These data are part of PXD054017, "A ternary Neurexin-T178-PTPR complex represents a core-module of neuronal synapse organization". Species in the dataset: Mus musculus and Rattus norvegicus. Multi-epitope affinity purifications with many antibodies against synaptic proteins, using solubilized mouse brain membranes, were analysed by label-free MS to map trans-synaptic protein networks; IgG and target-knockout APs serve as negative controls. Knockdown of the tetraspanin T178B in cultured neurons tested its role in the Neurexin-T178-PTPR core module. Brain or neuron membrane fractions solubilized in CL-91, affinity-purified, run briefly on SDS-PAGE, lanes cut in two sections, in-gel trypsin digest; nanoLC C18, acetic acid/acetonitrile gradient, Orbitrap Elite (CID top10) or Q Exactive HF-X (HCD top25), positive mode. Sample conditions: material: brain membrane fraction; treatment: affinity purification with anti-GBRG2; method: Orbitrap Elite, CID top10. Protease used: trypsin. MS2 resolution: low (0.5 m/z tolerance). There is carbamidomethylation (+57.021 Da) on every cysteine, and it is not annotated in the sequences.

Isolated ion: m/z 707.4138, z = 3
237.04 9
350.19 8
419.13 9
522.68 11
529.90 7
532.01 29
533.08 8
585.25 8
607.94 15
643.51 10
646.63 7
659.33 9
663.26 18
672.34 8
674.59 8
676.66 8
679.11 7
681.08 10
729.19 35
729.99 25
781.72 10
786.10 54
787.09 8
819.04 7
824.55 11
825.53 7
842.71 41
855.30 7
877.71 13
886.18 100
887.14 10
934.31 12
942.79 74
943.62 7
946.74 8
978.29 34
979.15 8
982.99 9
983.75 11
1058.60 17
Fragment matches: y10 1058.60; y10²⁺ 529.90; y11²⁺ 607.94; y12²⁺ 643.51; y15²⁺ 786.10; y16²⁺ 842.71; y17²⁺ 886.18; y18²⁺ 942.79; y19²⁺ 978.29; b2 237.04; b3 350.19; b6 663.26; b10²⁺ 532.01; b4-H2O 419.13; b10-H2O²⁺ 522.68; y14²⁺ or b14-H2O²⁺ 729.19
Candidate peptides: {"(fo)-HALSLIATARPPAFITTIAK": 0.85}
Mods: formylation on the N-terminus
Error: +2.0 ppm
Intensity explained: 68%
Cleavages seen: 9 of 19
Observed mass: 2119.220 Da